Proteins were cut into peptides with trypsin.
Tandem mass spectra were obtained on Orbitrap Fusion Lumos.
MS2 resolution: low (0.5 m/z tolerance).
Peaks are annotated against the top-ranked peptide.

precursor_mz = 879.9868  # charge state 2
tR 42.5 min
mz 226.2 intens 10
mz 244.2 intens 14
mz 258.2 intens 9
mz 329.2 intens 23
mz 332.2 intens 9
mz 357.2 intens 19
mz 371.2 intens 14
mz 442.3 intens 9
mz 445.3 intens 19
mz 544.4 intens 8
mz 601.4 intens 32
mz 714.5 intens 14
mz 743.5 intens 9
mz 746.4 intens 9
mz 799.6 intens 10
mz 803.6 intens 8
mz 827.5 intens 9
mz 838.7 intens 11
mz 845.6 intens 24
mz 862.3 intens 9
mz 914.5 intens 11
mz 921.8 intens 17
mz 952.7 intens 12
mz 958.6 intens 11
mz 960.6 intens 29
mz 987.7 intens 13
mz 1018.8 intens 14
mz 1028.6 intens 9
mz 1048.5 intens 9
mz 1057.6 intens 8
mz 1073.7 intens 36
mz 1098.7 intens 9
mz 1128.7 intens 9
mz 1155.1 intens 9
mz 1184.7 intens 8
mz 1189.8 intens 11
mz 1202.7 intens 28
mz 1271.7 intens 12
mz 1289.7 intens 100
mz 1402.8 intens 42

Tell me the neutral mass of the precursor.
Neutral mass: 1757.959 Da; formula: (m/z − 1.00728) × 2.

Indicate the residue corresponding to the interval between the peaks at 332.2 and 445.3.
The difference is 113.1, which corresponds to leucine or isoleucine (L/I), residue mass 113.1.

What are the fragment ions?
1289.7 is y12, 1402.8 is y13, 1073.7 is y10, 601.4 is y6, 960.6 is y9, 1202.7 is y11, 845.6 is y8, 329.2 is a4, 357.2 is b4, 445.3 is y4, 714.5 is y7, 244.2 is b3, 1271.7 is y12-H2O, 914.5 is b9, 226.2 is b3-H2O, 799.6 is b8, 442.3 is a5, 827.5 is y8-H2O, 332.2 is y3, 544.4 is y5, 1184.7 is y11-H2O

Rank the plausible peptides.
VSGLISELDMLGVINAK - 0.99

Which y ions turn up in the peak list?
y3, y4, y5, y6, y7, y8, y9, y10, y11, y12 and y13.